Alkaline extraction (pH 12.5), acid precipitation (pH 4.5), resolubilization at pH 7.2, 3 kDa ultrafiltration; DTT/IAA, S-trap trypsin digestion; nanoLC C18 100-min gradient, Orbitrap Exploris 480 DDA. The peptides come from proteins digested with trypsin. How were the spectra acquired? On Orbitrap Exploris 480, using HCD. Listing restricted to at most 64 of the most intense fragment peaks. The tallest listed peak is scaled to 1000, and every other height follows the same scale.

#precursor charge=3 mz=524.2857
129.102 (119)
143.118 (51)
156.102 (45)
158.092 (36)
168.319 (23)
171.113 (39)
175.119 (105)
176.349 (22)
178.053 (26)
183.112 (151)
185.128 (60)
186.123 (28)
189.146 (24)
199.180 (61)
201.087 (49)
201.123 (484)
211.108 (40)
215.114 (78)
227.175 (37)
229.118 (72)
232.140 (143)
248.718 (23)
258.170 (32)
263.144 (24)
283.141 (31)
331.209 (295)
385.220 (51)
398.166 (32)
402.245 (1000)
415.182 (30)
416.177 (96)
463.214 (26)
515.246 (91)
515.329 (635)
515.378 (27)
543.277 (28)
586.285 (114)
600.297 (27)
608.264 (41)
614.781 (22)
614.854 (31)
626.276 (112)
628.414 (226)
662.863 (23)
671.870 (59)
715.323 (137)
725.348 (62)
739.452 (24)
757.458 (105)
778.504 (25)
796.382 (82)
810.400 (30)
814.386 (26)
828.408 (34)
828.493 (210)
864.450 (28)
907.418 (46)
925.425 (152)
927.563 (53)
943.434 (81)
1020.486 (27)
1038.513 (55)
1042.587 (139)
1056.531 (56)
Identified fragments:
m/z 175.119: y_1
m/z 232.140: y_2
m/z 331.209: y_3
m/z 402.245: y_4
m/z 515.329: y_5
m/z 258.170: y_5(2+)
m/z 628.414: y_6
m/z 757.458: y_7
m/z 828.493: y_8
m/z 927.563: y_9
m/z 1042.587: y_10
m/z 671.870: y_13(2+)
m/z 229.118: b_2
m/z 814.386: b_8
m/z 943.434: b_9
m/z 158.092: y_1-NH3
m/z 215.114: y_2-NH3
m/z 385.220: y_4-NH3
m/z 739.452: y_7-H2O
m/z 662.863: y_13-H2O(2+)
m/z 211.108: b_2-H2O
m/z 626.276: b_6-H2O
m/z 725.348: b_7-H2O
m/z 796.382: b_8-H2O
m/z 925.425: b_9-H2O
m/z 463.214: b_9-H2O(2+)
m/z 1038.513: b_10-H2O
m/z 201.123: a_2
m/z 143.118: int. VA-CO
m/z 171.113: int. VA
m/z 185.128: int. IA
m/z 186.123: int. GK
m/z 199.180: int. LI-CO
m/z 201.087: int. AE
m/z 227.175: int. LI
m/z 415.182: int. DVAE
m/z 416.177: int. N[Deamidated]GKD
Leading candidate: EVN[Deamidated]GKDVAELIAVGR, good
Monoisotopic mass: 1569.8362 Da
Share of listed intensity explained: 79%
Cleavages seen: 11 of 14
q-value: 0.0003
Neutral mass: 1569.835 Da
Order taken from the database: E1-V2, N3-K5